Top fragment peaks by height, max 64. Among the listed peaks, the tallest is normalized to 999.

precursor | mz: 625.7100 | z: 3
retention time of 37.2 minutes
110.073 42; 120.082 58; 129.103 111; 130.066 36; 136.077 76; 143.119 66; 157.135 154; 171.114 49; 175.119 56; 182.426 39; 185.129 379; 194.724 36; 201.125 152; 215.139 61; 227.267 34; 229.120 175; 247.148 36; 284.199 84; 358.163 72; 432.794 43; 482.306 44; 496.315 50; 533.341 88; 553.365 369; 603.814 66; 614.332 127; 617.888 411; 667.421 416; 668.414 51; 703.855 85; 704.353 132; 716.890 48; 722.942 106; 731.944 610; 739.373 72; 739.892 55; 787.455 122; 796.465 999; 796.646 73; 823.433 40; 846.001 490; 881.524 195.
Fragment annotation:
175.119 → y1 +R
482.306 → y4 +PIP
432.794 → y7^2 +LLR
553.365 → y10^2 +GAI
617.888 → y11^2 +E
667.421 → y12^2 +V
731.944 → y13^2 +E
796.465 → y14^2 +E
846.001 → y15^2 +V
881.524 → y16^2 +A
185.129 → b2 +LA
284.199 → b3 +V
722.942 → y13-H2O^2
787.455 → y14-H2O^2
157.135 → a2
143.119 → int. AV-CO
171.114 → int. AV
201.125 → int. VE-CO
229.120 → int. VE
358.163 → int. VEE
Top candidate: LAVEEVEGAILLRPIPR [0.99]
Calculated mass: 1874.0989 Da | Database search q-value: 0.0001 | Measured neutral mass: 1874.108 Da | Order not fixed by the main ion series: G8-I10, L11-R13, P14-P16

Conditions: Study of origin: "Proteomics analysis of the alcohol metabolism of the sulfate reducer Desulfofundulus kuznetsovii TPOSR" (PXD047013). Taxon: Desulfofundulus sp. TPOSR. Conditions of this sample: strain: TPOSR (DSM 110707); genome: GCF_011393055.1; material: cells; treatment: lactate (20 mM) as electron donor; time: mid-exponential phase. Digestion protease: trypsin. The spectra come from Orbitrap Exploris 480, and fragmentation was by HCD.